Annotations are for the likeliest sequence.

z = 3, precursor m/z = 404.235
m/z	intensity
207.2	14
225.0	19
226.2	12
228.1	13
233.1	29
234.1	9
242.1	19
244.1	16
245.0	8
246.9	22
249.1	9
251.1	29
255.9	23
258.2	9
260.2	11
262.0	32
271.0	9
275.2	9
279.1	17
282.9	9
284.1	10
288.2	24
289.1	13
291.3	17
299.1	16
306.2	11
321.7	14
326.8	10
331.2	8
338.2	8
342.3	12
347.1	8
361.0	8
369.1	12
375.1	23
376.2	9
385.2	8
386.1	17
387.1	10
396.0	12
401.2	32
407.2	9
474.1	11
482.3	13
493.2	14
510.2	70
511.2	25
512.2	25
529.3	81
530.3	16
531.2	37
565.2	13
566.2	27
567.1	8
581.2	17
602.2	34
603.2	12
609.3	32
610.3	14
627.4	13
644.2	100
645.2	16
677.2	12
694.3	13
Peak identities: 262.0: y2 +DK, 375.1: y3 +L, 474.1: y4 +V, 531.2: y5 +G, 602.2: y6 +A, 510.2: b5, 609.3: b6 +V, 369.1: b8++ +AG, 493.2: b5-NH3, 511.2: b5 isotope, 603.2: y6 isotope, 610.3: b6 isotope
Best hit: QRGPAVAGVLDK [very strong]
PTMs: none | Elemental formula: C52H91N17O16 | Monoisotopic mass: 1209.6830 Da | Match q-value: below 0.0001

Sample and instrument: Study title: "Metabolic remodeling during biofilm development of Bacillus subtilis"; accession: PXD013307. Biological source: Bacillus subtilis subsp. subtilis NCIB 3610 = ATCC 6051 = DSM 10. Conditions of this sample: strain: NCIB 3610; material: pellicle biofilm cells; time: 28 h. Proteolytic enzyme: trypsin. Peptide fragmentation: HCD. Fragments were measured at unit resolution, so match them within 0.5 m/z.